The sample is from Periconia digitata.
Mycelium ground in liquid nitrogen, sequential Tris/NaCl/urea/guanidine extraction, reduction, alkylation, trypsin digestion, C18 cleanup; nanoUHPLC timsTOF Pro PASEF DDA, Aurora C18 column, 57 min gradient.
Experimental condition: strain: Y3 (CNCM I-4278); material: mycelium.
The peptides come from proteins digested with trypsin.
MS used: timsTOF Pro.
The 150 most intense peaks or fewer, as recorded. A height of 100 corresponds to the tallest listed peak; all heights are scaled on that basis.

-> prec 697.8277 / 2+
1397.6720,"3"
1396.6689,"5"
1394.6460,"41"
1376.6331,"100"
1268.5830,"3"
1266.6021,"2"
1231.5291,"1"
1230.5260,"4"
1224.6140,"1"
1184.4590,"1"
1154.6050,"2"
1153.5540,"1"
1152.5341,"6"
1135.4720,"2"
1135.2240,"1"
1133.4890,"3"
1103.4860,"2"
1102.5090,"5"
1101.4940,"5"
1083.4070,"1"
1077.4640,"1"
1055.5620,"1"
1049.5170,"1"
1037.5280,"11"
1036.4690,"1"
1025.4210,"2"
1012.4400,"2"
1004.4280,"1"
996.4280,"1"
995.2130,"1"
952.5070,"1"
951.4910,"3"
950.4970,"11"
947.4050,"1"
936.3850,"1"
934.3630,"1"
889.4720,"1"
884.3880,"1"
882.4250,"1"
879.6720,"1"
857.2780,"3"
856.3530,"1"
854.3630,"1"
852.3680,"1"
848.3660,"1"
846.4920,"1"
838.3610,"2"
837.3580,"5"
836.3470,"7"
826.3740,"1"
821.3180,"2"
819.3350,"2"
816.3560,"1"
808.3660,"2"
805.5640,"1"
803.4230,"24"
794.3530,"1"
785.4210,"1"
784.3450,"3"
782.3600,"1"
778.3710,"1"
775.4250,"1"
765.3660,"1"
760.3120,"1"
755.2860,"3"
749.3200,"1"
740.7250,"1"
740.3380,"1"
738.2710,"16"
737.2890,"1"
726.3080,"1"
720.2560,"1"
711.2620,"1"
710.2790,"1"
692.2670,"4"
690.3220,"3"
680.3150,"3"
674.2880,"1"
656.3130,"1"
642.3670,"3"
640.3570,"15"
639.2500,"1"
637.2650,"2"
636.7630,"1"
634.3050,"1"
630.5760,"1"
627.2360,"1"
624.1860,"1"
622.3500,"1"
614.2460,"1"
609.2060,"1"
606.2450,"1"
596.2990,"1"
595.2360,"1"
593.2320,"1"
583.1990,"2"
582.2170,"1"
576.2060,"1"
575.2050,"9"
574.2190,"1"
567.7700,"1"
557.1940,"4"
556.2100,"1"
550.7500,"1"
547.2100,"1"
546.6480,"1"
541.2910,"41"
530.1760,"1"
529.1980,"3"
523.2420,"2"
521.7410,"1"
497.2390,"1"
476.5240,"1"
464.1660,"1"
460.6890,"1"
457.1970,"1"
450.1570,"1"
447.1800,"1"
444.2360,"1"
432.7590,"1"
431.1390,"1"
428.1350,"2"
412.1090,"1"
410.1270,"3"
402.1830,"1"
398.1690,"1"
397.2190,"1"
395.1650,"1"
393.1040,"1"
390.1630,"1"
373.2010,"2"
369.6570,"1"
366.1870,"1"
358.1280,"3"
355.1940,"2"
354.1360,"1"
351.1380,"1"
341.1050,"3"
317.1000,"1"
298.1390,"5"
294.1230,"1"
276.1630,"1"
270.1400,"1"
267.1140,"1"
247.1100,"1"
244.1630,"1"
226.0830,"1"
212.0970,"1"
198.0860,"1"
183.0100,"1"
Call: QNDSFYVPAEPK (99%)
Chemical formula: C63H91N15O21
Precursor error: -7.6 ppm
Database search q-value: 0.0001
Assigned peaks: 244.1630 (y2), 373.2010 (y3), 444.2360 (y4), 541.2910 (y5), 640.3570 (y6), 803.4230 (y7), 950.4970 (y8), 1037.5280 (y9), 1152.5341 (y10), 1266.6021 (y11), 358.1280 (b3), 755.2860 (b6), 854.3630 (b7), 355.1940 (y3-H2O), 622.3500 (y6-H2O), 785.4210 (y7-H2O), 567.7700 (y10-H2O^2), 226.0830 (b2-NH3), 341.1050 (b3-NH3), 428.1350 (b4-NH3), 574.2190 (b5-H2O), 575.2050 (b5-NH3), 737.2890 (b6-H2O), 738.2710 (b6-NH3), 836.3470 (b7-H2O), 1004.4280 (b9-H2O), 1133.4890 (b10-H2O), 1230.5260 (b11-H2O), 1394.6460 (p), 298.1390 (int. PAE), 398.1690 (int. SFY), 497.2390 (int. SFYV), 576.2060 (b5-NH3 iso1), 837.3580 (b7-H2O iso1), 838.3610 (b7-H2O iso2), 1231.5291 (b11-H2O iso1)